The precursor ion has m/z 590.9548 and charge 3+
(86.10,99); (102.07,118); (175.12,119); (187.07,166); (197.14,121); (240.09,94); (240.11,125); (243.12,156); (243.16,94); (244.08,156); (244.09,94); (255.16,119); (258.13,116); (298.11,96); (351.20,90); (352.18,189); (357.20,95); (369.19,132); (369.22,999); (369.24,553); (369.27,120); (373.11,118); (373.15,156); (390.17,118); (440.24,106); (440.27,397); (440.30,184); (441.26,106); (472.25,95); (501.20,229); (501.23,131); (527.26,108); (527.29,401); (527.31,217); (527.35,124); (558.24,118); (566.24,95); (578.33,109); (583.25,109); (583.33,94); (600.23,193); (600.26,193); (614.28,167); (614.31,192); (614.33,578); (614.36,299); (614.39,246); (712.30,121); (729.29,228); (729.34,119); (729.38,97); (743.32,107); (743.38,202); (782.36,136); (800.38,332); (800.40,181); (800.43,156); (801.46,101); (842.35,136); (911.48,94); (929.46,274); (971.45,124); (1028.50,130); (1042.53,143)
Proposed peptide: DQEQVELEGESSAPPR (prob. 0.99)
Elemental formula: C72H115N21O31
Calculated mass: 1769.8068 Da
Mass error: +20.2 ppm
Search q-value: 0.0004
Neutral mass: 1769.843 Da
Fragment matches: 369.22 y3; 614.33 y6; 527.29 y5; 440.27 y4; 929.46 y9; 501.20 b4; 729.29 b6; 743.38 y7; 600.26 b5; 800.40 y8; 373.15 b3; 1042.53 y10; 782.36 y8-H2O; 1028.50 b9; 971.45 b8; 712.30 b6-NH3; 175.12 y1; 255.16 y2-NH3; 583.25 b5-NH3; 86.10 Imm-L/I; 244.09 b2

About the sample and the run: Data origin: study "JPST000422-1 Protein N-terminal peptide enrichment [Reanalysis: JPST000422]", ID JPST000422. Development of CHAMP, a method enriching protein N-terminal peptides by TrypN digestion followed by strong cation exchange chromatography without chemical derivatization. These runs are gradient SCX fractions of TrypN-digested HEK293T cell lysate peptides, each analysed by nanoLC-MS/MS to map where N-terminal and internal peptides elute. Digest: trypsin. Acquired on Orbitrap Fusion Lumos.